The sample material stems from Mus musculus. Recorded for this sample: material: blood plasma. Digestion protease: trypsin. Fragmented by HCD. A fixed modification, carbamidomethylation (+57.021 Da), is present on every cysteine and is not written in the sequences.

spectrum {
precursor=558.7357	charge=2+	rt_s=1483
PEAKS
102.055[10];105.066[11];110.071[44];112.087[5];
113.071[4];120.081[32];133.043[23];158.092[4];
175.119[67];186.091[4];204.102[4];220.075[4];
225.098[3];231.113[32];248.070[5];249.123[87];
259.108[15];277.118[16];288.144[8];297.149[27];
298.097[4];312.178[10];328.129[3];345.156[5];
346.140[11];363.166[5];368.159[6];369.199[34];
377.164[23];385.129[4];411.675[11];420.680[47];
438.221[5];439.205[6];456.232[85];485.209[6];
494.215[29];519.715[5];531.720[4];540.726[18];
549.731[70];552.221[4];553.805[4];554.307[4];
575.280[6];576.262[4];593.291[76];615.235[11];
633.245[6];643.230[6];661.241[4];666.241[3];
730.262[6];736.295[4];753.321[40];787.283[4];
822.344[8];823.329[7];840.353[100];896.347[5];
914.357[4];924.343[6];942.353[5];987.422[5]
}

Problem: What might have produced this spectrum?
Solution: EFSCHSGHR [0.99]

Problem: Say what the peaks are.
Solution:
mz,ion
175.12,y1
312.18,y2
369.20,y3
456.23,y4
593.29,y5
297.15,y5^2+
753.32,y6
377.16,y6^2+
840.35,y7
420.68,y7^2+
987.42,y8
494.22,y8^2+
277.12,b2
661.24,b5
942.35,b8
158.09,y1-NH3
438.22,y4-H2O
439.21,y4-NH3
575.28,y5-H2O
576.26,y5-NH3
288.14,y5-H2O^2+
736.30,y6-NH3
368.16,y6-H2O^2+
822.34,y7-H2O
823.33,y7-NH3
411.68,y7-H2O^2+
485.21,y8-H2O^2+
259.11,b2-H2O
346.14,b3-H2O
643.23,b5-H2O
730.26,b6-H2O
787.28,b7-H2O
924.34,b8-H2O
102.06,a1
249.12,a2
633.25,a5
914.36,a8
549.73,prec-H2O^2+
220.08,internal SC-CO
225.10,internal HS
248.07,internal SC
298.10,internal CH
385.13,internal SCH
110.07,imm(H)
112.09,imm(R-NH3)
120.08,imm(F)
133.04,imm(C(cam))

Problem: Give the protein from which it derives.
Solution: Complement factor H (Cfh, P06909), residues 594 to 602.